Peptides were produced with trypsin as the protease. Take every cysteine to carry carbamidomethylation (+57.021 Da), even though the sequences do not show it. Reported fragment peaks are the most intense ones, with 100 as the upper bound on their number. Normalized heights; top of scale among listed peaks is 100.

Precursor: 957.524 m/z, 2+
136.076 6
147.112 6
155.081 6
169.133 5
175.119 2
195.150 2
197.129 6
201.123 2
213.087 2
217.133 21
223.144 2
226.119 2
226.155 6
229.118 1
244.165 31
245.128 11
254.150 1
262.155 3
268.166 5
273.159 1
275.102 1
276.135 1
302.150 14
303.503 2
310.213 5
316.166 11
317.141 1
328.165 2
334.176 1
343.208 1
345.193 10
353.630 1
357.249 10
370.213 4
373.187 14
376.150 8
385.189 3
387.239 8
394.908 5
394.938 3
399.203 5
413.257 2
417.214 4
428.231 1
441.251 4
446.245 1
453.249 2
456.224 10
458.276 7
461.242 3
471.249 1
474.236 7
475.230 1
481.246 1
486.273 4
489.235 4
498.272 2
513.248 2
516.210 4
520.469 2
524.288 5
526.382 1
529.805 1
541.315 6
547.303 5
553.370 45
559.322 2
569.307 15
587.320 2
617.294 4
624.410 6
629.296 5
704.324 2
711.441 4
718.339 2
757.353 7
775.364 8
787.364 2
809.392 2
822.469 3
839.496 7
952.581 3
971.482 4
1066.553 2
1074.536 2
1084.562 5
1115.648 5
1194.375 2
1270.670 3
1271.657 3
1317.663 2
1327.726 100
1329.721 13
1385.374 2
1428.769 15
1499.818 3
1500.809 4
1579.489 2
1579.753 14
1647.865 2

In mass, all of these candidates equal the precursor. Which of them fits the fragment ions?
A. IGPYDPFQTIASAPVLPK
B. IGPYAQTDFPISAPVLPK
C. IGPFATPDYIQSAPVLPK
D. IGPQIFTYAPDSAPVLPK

(C)

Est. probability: 99%
Identified fragments: 136.076 is immonium Y | 147.112 is y1 | 155.081 is int. GP | 169.133 is int. PV-CO | 197.129 is int. PV | 213.087 is int. PD | 217.133 is int. PF-CO | 226.155 is y2-H2O | 244.165 is y2 | 245.128 is int. PF | 268.166 is b3 | 302.150 is int. GPF | 310.213 is int. PVL | 316.166 is int. PFA | 357.249 is y3 | 373.187 is int. GPFA | 376.150 is int. PDY | 417.214 is int. PFAT | 458.276 is a5 | 486.273 is b5 | 489.235 is int. PDYI | 553.370 is y5 | 559.322 is a6 | 569.307 is b6-H2O | 587.320 is b6 | 617.294 is int. PDYIQ | 624.410 is y6 | 629.296 is int. PFATPD | 704.324 is int. PDYIQS | 711.441 is y7 | 822.469 is y8-NH3 | 839.496 is y8 | 952.581 is y9 | 1115.648 is y10 | 1327.726 is y12 | 1428.769 is y13 | 1499.818 is y14 | 1500.809 is y14 isotope